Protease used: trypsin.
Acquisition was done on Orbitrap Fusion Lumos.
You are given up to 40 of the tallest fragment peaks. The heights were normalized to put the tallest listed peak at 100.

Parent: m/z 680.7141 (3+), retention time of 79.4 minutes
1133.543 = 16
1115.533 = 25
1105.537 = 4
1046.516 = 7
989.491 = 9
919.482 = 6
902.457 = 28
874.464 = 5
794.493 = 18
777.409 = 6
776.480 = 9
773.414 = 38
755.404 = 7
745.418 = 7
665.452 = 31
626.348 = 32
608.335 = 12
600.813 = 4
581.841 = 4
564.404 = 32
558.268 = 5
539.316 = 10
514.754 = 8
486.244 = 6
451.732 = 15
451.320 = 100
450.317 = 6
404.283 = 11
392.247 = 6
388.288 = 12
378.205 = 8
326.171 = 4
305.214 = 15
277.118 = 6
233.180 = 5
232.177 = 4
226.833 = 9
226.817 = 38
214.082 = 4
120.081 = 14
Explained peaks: immonium F (120.081), int FE (277.118), intact tag (305.214), b1 (392.247), y1 (451.320), b2 (539.316), y2 (564.404), b3-H2O (608.335), b3 (626.348), y3 (665.452), a4 (745.418), b4-H2O (755.404), b4 (773.414), y4-H2O (776.480), y4 (794.493), a5 (874.464), b5 (902.457), b6 (989.491), b7 (1046.516), b8-H2O (1115.533), b8 (1133.543)
Rank 1: [TMTpro]-SFSFESGSLETLK[TMTpro]
Reliability: highly likely
PTMs: a TMTpro tag on the N-terminus and a TMTpro tag on K13; Calculated mass: 2039.1072 Da; Error: +6.5 ppm; Matched intensity: 73%; Cleavages seen: 12 of 12; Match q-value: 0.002; From protein: Transcriptional regulator, LysR family (oxyR, Q6MJZ8); Observed mass: 2039.120 Da